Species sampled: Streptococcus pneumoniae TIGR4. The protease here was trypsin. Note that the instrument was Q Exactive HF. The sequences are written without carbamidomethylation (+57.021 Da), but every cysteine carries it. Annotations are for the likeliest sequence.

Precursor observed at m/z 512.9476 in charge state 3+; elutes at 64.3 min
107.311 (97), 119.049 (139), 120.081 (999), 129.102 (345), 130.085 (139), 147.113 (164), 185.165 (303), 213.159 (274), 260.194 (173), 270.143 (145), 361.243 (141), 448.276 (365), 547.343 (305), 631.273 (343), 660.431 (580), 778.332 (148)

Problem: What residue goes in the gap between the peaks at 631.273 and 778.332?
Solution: With a residue mass of 147.068, phenylalanine (F) matches the gap of 147.059.

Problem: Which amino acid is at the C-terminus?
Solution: Lysine (K).

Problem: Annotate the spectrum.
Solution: 120.081 = immonium F, 129.102 = y1-H2O, 130.085 = y1-NH3, 147.113 = y1, 185.165 = VL-CO internal, 213.159 = VL internal, 260.194 = y2, 361.243 = y3, 448.276 = y4, 547.343 = y5, 631.273 = b6, 660.431 = y6, 778.332 = b7

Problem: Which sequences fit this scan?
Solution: DGKESNFVLVSTLK
Estimated confidence: secure, 99%
Runners-up: none close

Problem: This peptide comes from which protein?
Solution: Lipoprotein (SP_0845, A0A0H2UPF3), residues 272 to 285.

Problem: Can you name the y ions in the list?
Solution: y1, y2, y3, y4, y5 and y6.

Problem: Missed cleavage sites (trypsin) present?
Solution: Yes, 1: after K3.